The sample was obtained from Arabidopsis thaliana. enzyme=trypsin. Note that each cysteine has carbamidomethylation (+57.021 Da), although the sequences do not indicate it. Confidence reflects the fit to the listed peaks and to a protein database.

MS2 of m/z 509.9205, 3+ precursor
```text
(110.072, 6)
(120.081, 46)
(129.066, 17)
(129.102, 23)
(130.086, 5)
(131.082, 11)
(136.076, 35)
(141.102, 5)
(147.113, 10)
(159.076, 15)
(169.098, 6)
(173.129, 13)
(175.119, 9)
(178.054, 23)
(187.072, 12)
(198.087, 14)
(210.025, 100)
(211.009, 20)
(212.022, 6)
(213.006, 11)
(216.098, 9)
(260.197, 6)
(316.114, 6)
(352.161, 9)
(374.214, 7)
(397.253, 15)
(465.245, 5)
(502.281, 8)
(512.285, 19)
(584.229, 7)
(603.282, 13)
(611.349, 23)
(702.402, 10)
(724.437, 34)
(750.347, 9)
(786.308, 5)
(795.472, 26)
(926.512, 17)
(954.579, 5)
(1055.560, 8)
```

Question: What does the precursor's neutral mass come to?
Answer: The expression (m/z − 1.00728) × 3 evaluates to 1526.740 Da.

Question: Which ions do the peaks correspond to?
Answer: {"y6+": 724.437, "y7+": 795.472, "y5+": 611.349, "y1-H2O+": 129.102, "y4+": 512.285, "y8+": 926.512, "b2+": 129.066, "y3+": 397.253, "b3-H2O+": 198.087, "y1+": 147.113, "b3+": 216.098, "int. VDH": 352.161, "y9+": 1055.560, "b7-H2O+": 584.229, "int. GEE": 316.114, "imm H": 110.072, "y2+": 260.197, "y1-NH3+": 130.086, "int. LVDH": 465.245, "b9-H2O+": 786.308}

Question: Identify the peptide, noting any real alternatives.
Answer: AGSAGEEMALVDHLK
Certainty: 99%

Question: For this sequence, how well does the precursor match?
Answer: The error is -0.1 ppm, given a calculated m/z of 509.9206.

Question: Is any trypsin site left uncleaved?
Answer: Zero.

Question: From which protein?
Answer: Elongator complex protein 1 (ELP1, Q9FNA4), residues 1213 to 1227 (shared; other genes: 3).

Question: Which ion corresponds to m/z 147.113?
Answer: m/z 147.113: y1+, the last residue (K), charge 1+.